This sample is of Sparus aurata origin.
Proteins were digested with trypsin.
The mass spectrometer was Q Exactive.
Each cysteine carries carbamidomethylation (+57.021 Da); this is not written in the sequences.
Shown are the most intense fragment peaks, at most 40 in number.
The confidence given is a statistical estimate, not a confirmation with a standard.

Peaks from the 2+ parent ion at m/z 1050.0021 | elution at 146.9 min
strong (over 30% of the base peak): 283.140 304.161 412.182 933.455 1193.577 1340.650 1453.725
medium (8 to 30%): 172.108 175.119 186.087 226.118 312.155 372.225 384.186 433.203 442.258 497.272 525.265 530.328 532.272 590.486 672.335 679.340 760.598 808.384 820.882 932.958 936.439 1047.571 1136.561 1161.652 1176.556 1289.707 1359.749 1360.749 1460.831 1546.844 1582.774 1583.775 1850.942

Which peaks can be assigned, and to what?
{"y1 +R": 175.119, "y2 +E": 304.161, "y3 +E": 433.203, "y4 +V": 532.272, "y5 +F": 679.340, "y6 +E": 808.384, "y7 +Q": 936.439, "y9 +SL": 1136.561, "y10 +G": 1193.577, "y11 +F": 1340.650, "y12 +L": 1453.725, "y13 +E": 1582.774, "y16++ +PGQ": 932.958, "y10-NH3": 1176.556, "GQ internal": 186.087, "PGQ internal": 283.140, "PGQE internal": 412.182, "PGQEL internal": 525.265, "PGQELF internal": 672.335, "y16++ isotope": 933.455, "y13 isotope": 1583.775}

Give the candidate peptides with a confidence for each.
FSPGQELFGSLQEFVEER - probable

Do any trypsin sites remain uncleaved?
No missed cleavages.